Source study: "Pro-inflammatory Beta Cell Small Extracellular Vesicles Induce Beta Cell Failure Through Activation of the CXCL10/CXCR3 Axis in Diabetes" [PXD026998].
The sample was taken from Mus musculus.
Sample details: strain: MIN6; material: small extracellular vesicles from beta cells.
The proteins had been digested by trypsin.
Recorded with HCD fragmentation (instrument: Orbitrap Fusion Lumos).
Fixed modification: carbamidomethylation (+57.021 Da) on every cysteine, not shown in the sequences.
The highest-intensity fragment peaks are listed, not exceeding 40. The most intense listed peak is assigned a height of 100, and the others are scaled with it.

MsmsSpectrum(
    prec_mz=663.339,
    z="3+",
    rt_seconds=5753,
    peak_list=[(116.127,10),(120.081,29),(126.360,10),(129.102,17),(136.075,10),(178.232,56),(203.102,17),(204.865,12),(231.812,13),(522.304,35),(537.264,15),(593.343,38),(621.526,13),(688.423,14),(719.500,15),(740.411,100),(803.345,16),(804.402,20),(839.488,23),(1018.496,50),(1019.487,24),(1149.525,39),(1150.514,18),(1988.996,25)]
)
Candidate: KFGVEQDVDMVFASFIR
Reliability: 90%
Modified residues: none | Molecular formula: C91H138N22O26S | Calculated monoisotopic mass: 1986.9873 Da | Bonds covered: 6 of 16 | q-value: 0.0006 | Source protein: Pyruvate kinase PKM (Pkm, P52480) | Protein positions: 230-246 | Species: Mus musculus | Termini: one end was not made by the enzyme | Order not shown by the fragments: K1-D7, V8-D9, S14-R17
Fragment ions:
522.304  y4
593.343  y5
740.411  y6
839.488  y7
804.402  b7
1018.496  b9
1149.525  b10
120.081  immonium F